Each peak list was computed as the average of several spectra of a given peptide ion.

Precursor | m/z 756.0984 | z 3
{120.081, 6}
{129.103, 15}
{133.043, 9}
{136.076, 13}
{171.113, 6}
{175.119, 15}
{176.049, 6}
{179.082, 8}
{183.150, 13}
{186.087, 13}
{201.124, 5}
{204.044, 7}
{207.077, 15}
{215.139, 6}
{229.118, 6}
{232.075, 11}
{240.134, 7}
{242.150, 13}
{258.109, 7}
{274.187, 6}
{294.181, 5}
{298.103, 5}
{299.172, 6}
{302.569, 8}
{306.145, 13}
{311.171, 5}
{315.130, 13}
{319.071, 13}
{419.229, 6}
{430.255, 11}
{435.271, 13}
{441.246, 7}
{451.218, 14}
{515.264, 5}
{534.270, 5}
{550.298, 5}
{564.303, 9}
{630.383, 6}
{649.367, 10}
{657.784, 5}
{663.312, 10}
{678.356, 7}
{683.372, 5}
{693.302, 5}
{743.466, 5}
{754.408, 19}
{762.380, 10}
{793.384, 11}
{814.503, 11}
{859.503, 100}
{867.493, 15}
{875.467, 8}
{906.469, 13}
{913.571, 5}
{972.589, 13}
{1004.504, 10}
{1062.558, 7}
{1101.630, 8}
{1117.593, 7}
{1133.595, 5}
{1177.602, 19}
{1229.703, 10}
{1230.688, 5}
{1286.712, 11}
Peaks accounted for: y1 = 175.119 | y3 = 435.271 | y4 = 550.298 | y5 = 649.367 | y7 = 859.503 | y7^2 = 430.255 | y8 = 972.589 | y9 = 1101.630 | y11 = 1286.712 | b2 = 242.150 | b4 = 441.246 | b6 = 683.372 | b7 = 754.408 | b8 = 867.493 | int IGQ = 299.172 | int GQE = 315.130 | Imm-F = 120.081
First choice: IQQALEAIIGQEIPIVDLFR (very high)
Modified residues: none
Monoisotopic mass: 2265.2733 Da
Intensity explained: 41%
Backbone bonds with an ion: 13 of 19
Residues whose order the peaks leave open: I1-Q2, Q3-A4, L5-E6, G10-Q11, P14-I15, L18-F19

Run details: The specimen is from Escherichia coli. How were the ions fragmented? By HCD.